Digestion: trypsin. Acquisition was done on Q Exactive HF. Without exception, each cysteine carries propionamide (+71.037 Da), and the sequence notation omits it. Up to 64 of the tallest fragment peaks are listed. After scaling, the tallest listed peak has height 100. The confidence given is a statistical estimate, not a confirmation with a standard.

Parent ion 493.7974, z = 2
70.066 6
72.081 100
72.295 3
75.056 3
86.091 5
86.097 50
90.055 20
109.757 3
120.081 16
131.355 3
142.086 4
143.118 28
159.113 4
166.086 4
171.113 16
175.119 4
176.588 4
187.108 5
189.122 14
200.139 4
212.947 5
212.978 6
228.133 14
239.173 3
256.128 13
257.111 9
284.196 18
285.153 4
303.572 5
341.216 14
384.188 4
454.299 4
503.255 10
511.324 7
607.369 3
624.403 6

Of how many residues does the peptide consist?
Residues: 10.

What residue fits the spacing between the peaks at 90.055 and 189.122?
With a residue mass of 99.068, valine (V) matches the gap of 99.067.

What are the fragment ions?
y1 = 90.055, y2 = 189.122, b2 = 171.113, b3 = 284.196, b5 = 511.324, b6 = 624.403, b6-17 = 607.369, a2 = 143.118, internal SV-28 = 159.113, internal SV = 187.108, internal IN-28 = 200.139, internal IN = 228.133, internal IIN = 341.216, internal IIIN = 454.299, immonium V = 72.081, immonium L/I = 86.097

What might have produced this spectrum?
GIIINISSVA
P(correct): 99%
Competing matches: none

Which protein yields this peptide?
17beta-estradiol 17-dehydrogenase (LOC508455, Q2KIL9), residues 196 to 205; the same sequence is also encoded elsewhere (other genes: 1).

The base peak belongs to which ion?
At m/z 72.081 the ion is immonium V, which denotes the immonium ion of valine.